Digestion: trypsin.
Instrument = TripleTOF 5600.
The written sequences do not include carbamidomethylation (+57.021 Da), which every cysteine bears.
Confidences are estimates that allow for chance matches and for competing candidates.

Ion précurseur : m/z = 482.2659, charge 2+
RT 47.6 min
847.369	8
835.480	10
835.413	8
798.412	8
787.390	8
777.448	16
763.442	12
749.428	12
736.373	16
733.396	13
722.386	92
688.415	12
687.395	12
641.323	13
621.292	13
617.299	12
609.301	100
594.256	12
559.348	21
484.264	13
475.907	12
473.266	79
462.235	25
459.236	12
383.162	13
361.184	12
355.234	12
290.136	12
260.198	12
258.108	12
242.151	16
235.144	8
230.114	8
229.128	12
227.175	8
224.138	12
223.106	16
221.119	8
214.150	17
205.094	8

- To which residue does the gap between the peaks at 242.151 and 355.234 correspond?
  The residue matching the gap of 113.083 is leucine or isoleucine (L/I), residue mass 113.084.

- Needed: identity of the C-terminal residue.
  R (arginine).

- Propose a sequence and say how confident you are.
  QLLFTADR
Match confidence: secure, 99%

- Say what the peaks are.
  y5 609.301 | y6 722.386 | parent-H2O^2+ 473.266 | y4 462.235 | y4-NH3^2+ 223.106 | b2 242.151 | b2-H2O 224.138 | b3 355.234 | y3 361.184 | int. LL 227.175

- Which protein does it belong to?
  Fructose-bisphosphate aldolase (A0A8C7UW62), residues 105 to 112; it is shared, with other genes numbering 5.

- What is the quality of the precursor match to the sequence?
  -1.3 ppm, based on a calculated m/z of 482.2665.

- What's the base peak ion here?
  You are looking at y5 at m/z 609.301, which corresponds to the last 5 residues (FTADR), charge 1+.